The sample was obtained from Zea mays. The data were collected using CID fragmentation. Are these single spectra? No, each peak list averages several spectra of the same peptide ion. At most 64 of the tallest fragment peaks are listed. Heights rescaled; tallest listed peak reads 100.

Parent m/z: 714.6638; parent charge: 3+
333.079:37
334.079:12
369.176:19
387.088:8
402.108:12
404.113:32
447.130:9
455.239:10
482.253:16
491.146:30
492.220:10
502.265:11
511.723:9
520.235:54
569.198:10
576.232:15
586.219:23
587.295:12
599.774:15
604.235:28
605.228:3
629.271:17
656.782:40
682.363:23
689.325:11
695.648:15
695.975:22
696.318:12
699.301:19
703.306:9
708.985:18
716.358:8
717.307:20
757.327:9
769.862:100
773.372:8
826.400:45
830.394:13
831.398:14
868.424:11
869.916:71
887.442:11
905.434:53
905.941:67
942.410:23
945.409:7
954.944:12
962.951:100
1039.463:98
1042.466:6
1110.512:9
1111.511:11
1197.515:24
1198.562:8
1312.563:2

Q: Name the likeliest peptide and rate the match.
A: GC[Carbamidomethyl]DASILLDSAPGQQHDTEK
Match probability: 99%
Next best: none

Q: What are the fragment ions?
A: 962.951 -> y18^2; 769.862 -> y14^2; 1039.463 -> y9; 869.916 -> y16^2; 905.941 -> y17^2+i; 520.235 -> y9^2; 905.434 -> y17^2; 826.400 -> y15^2; 656.782 -> y12^2; 333.079 -> b3; 404.113 -> b4; 491.146 -> b5; 604.235 -> b6; 1197.515 -> y11; 942.410 -> y8; 586.219 -> b6-18; 695.975 -> y19^3+i; 717.307 -> b7; 699.301 -> b7-18; 708.985 -> p-17^3; 629.271 -> y5; 695.648 -> y19^3; 576.232 -> a6; 831.398 -> b8+i; 830.394 -> b8; 696.318 -> y19^3+2i; 334.079 -> b3+i; 1111.511 -> y10+i; 689.325 -> a7; 492.220 -> y4; 511.723 -> y9-17^2; 757.327 -> y6; 1110.512 -> y10; 945.409 -> b9; 605.228 -> b6+i; 1312.563 -> y12